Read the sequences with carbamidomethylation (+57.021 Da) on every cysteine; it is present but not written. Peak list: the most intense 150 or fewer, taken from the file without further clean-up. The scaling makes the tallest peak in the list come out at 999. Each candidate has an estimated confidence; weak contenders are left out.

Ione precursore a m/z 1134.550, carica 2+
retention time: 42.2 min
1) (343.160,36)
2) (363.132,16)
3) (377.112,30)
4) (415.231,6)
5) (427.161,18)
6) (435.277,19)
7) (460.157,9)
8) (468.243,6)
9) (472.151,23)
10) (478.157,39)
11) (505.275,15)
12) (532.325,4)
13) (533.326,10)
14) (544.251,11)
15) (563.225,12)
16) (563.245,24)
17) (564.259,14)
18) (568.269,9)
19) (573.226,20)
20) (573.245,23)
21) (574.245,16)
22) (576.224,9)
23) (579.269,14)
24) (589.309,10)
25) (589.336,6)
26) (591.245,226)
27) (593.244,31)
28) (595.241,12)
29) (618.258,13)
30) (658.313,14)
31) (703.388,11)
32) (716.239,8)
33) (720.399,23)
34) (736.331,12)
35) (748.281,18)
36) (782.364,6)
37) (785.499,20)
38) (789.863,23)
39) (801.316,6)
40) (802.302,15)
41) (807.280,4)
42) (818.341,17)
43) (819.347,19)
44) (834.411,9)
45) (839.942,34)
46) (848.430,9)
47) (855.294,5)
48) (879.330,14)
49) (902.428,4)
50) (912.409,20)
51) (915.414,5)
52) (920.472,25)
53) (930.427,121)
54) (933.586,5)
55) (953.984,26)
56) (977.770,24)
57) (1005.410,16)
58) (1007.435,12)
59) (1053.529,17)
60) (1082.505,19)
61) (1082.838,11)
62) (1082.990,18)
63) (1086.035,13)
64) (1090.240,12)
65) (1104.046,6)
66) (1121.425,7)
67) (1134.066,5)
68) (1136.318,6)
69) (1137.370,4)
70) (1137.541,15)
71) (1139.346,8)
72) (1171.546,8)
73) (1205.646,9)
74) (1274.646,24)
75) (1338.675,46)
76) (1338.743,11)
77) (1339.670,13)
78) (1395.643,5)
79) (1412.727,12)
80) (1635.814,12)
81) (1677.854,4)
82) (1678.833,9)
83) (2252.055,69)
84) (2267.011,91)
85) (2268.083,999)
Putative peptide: TM(ox)NDLPELPSAYAESTPFIR, probability 0.90
PTMs: oxidation on M2
Monoisotopic mass: 2267.0780 Da
Matched intensity: 64%
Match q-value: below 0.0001
Taxon: Caulobacter vibrioides
Observed mass: 2267.085 Da
Residues the ladder does not order: T1-N3, P6-L8, P9-Y12, A13-E14, S15-T16, F18-R20
Explained peaks:
y3 435.277
y4 532.325
y6 720.399
y8 920.472
y12 1338.675
y15 1677.854
b3 363.132
b4 478.157
b5 591.245
b8 930.427
y6-NH3 703.388
y10-NH3 1137.541
b4-H2O 460.157
b5-H2O 573.226
b8-H2O 912.409
a5 563.245
a8 902.428
precursor 2268.083
int. NDL 343.160
int. M(ox)ND 377.112
y12+i 1339.670

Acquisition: organism=Caulobacter vibrioides NA1000. Recorded for this sample: strain: NA1000; material: whole cells. Proteins were subjected to digestion with trypsin. For these measurements the instrument was timsTOF Pro.